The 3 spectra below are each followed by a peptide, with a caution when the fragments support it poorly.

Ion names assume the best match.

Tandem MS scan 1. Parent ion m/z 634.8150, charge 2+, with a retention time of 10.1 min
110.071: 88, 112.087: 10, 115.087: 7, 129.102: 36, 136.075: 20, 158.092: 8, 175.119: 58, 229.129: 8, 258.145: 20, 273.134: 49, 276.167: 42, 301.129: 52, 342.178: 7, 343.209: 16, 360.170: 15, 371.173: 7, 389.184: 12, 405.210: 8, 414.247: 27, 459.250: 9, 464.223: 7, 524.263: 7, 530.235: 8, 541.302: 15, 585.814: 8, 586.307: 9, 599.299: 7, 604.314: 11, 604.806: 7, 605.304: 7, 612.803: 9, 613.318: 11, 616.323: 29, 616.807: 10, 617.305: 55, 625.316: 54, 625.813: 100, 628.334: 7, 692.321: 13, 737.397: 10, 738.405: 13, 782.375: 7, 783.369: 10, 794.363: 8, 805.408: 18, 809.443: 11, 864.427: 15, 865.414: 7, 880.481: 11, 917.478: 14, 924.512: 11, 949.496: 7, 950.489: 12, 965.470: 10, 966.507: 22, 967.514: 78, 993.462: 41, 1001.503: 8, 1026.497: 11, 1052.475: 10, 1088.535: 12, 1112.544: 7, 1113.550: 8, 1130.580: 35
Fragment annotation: 175.119 (y1 +R); 276.167 (y2 +T); 405.210 (y3 +E); 692.321 (y6 +SAE); 805.408 (y7 +L); 464.223 (b4); 864.427 (b8); 993.462 (b9 +E); 158.092 (y1-NH3); 1001.503 (y9-NH3); 1088.535 (y10-NH3); 965.470 (a9); 625.813 (p-H2O(2+)); 414.247 (int SGRL); 112.087 (imm R-NH3); 136.075 (imm Y)
Peptide: YSGRLSAEETR
Match confidence: 50%
Alternative assignments: YSGRISAEETR (50%)
Mass alone cannot separate the I and L versions.
Observed mass: 1267.615 Da

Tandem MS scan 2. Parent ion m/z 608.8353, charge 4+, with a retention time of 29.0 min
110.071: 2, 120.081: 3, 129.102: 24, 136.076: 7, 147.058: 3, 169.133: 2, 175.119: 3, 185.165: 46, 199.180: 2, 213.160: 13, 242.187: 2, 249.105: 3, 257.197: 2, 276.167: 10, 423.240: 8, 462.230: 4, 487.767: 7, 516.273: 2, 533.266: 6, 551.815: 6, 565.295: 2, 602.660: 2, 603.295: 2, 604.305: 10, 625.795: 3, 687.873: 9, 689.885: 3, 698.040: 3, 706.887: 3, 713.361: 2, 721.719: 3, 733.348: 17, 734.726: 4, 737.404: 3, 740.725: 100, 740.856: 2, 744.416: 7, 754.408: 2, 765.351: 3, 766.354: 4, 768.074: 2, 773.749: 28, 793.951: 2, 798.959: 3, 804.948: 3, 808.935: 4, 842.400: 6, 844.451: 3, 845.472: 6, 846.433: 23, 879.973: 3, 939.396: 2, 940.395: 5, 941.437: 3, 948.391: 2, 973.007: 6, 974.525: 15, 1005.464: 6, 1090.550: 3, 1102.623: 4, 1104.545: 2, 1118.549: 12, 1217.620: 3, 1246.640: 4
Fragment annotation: 175.119 (y1 +R); 276.167 (y2 +T); 462.230 (y4 +GE); 533.266 (y5 +A); 604.305 (y6 +A); 733.348 (y7 +E); 846.433 (y8 +L); 974.525 (y9 +K); 487.767 (y9(2+)); 1102.623 (y10 +K); 551.815 (y10(2+)); 689.885 (y12(2+) +YL); 754.408 (y13(2+) +E); 698.040 (y18(3+)); 721.719 (y19(3+) +A); 740.725 (y20(3+) +G); 773.749 (y21(3+) +V); 213.160 (b2 +IV); 1217.620 (b11); 793.951 (b14(2+) +LKK); 185.165 (a2); 242.187 (a3); 257.197 (int KK); 136.076 (imm Y)
Peptide: IVGATRTPEEYLKKLEAAGETR
Match confidence: 99%
Modified residues: none
Monoisotopic mass: 2431.3071 Da
Observed mass: 2431.312 Da

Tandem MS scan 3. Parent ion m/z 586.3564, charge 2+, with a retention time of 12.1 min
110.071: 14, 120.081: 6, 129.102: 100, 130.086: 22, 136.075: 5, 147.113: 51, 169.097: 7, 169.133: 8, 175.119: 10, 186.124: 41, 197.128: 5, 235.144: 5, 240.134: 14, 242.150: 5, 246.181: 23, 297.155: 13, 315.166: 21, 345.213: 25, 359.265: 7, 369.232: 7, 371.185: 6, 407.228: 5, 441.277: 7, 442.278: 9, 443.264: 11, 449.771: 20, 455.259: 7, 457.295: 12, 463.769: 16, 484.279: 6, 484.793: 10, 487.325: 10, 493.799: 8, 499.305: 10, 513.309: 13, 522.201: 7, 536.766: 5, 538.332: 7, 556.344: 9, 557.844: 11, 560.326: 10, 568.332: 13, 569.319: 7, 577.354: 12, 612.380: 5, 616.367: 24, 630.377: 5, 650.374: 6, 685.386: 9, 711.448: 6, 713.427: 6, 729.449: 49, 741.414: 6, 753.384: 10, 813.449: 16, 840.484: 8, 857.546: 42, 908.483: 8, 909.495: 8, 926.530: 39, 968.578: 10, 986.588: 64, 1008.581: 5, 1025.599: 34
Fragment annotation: 147.113 (y1 +K); 246.181 (y2 +V); 359.265 (y3 +L); 487.325 (y4 +Q); 616.367 (y5 +E); 729.449 (y6 +L); 857.546 (y7 +K); 986.588 (y8 +E); 493.799 (y8(2+)); 557.844 (y9(2+) +K); 186.124 (b2 +GK); 315.166 (b3 +E); 443.264 (b4 +K); 556.344 (b5 +L); 685.386 (b6 +E); 813.449 (b7 +Q); 407.228 (b7(2+)); 926.530 (b8 +L); 463.769 (b8(2+)); 1025.599 (b9 +V); 129.102 (y1-H2O); 130.086 (y1-NH3); 968.578 (y8-H2O); 484.793 (y8-H2O(2+)); 169.097 (b2-NH3); 297.155 (b3-H2O); 538.332 (b5-H2O); 455.259 (b8-NH3(2+)); 1008.581 (b9-NH3); 577.354 (p-H2O(2+)); 242.150 (int QL); 484.279 (int LEQL)
Peptide: GKEKLEQLVK
Match confidence: 99%
Modified residues: none
Monoisotopic mass: 1170.6972 Da
Observed mass: 1170.698 Da

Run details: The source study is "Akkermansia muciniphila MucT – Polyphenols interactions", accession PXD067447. Taxon: Akkermansia muciniphila ATCC BAA-835. Recorded for this sample: strain: MucT (ATCC BAA-835); material: cells; medium: basal medium; treatment: vehicle control; time: 21 h. enzyme=trypsin. Instrument and fragmentation method: Orbitrap Exploris 480, HCD.